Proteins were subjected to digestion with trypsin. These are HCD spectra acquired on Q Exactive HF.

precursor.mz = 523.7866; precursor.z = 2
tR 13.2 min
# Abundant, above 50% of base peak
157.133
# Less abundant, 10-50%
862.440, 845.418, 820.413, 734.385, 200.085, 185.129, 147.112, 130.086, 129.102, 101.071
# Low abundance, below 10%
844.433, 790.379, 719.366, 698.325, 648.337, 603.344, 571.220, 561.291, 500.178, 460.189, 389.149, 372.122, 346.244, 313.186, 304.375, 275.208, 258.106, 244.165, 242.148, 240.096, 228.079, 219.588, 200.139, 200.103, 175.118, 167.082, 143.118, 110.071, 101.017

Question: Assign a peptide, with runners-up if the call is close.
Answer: AIQMEQAKK
Assignment confidence: very high

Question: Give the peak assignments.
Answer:
147.112: y1
275.208: y2
346.244: y3
603.344: y5
734.385: y6
862.440: y7
185.129: b2
313.186: b3
129.102: y1-H2O
130.086: y1-NH3
844.433: y7-H2O
845.418: y7-NH3
157.133: a2
200.103: int. QA
200.139: int. AK
240.096: int. EQ-H2O
242.148: int. IQ
258.106: int. EQ
389.149: int. QME
101.071: immonium Q

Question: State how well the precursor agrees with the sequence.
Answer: Referenced to the computed m/z of 523.7868, the error is -0.4 ppm.

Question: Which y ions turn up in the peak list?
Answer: y1, y2, y3, y5, y6 and y7.

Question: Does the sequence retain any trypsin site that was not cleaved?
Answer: n = 1; after K8.

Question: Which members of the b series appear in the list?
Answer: b2 and b3.